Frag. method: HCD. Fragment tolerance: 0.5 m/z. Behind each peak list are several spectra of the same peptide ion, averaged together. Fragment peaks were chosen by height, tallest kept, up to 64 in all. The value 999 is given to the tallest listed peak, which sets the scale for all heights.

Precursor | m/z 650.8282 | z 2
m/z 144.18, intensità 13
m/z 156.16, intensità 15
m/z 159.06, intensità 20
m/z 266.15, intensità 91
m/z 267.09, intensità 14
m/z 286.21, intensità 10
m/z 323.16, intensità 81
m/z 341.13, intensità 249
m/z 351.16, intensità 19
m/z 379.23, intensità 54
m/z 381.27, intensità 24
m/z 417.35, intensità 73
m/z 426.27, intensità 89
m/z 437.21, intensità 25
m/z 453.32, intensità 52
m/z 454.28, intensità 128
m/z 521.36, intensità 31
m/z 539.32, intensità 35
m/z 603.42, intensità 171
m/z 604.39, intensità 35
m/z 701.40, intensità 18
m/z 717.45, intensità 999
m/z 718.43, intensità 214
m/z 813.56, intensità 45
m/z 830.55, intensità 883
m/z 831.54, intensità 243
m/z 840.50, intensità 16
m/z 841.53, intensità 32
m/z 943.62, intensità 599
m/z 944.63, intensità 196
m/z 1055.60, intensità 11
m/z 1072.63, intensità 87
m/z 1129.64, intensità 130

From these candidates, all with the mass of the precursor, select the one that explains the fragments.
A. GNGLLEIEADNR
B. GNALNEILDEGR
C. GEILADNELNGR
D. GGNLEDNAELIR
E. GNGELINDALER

E (GNGELINDALER). Totals of matched b and y ions: 4 for A, 2 for B, 0 for C, 2 for D and 8 for E.

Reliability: 0.99
Annotation: 417.35 -> y3 | 603.42 -> y5 | 717.45 -> y6 | 830.55 -> y7 | 943.62 -> y8 | 1072.63 -> y9 | 1129.64 -> y10 | 286.21 -> y2-H2O | 1055.60 -> y9-NH3 | 341.13 -> b4-NH3 | 453.32 -> b5-H2O | 454.28 -> b5-NH3 | 144.18 -> a2 | 604.39 -> y5+i | 718.43 -> y6+i | 831.54 -> y7+i | 944.63 -> y8+i